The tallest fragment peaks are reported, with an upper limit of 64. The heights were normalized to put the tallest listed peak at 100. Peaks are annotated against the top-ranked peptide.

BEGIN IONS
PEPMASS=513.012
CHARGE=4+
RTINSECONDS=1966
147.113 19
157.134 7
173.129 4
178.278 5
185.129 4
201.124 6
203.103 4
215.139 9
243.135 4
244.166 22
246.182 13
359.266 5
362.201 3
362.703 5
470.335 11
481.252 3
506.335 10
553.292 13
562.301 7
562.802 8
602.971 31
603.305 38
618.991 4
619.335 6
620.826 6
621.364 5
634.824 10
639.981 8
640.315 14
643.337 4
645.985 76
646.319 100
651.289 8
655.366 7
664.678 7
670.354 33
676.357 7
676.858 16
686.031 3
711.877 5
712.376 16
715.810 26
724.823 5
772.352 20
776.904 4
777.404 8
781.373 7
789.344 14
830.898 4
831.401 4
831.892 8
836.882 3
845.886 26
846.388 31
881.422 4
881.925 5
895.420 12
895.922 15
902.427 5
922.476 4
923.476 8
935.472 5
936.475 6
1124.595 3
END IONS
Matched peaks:
y1: 147.113
y2: 246.182
y3: 359.266
y4: 506.335
y5: 621.364
y14 3+: 602.971
y15 3+: 645.985
b2: 243.135
b9 2+: 553.292
b10 2+: 634.824
b12 2+: 772.352
b13 2+: 845.886
b14 2+: 902.427
b13-H2O 2+: 836.882
a2: 215.139
y14 3+ M+1: 603.305
y15 3+ M+1: 646.319
b13 2+ M+1: 846.388
Leading candidate: IETRGTRYQYC(cam)DFLVK [very high]
Modifications: carbamidomethylation on C11
Formula: C91H141N25O27S
Calculated mass: 2048.0149 Da
Share of listed intensity explained: 53%
Backbone bonds with an ion: 9 of 15
Measured neutral mass: 2048.019 Da

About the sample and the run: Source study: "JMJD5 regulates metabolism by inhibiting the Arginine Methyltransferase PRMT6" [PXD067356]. Species in the dataset: Homo sapiens and Mus musculus. Experimental condition: genotype: JMJD5 wild type. Enzyme: trypsin. Instrument = Orbitrap Fusion Lumos; fragmentation = HCD.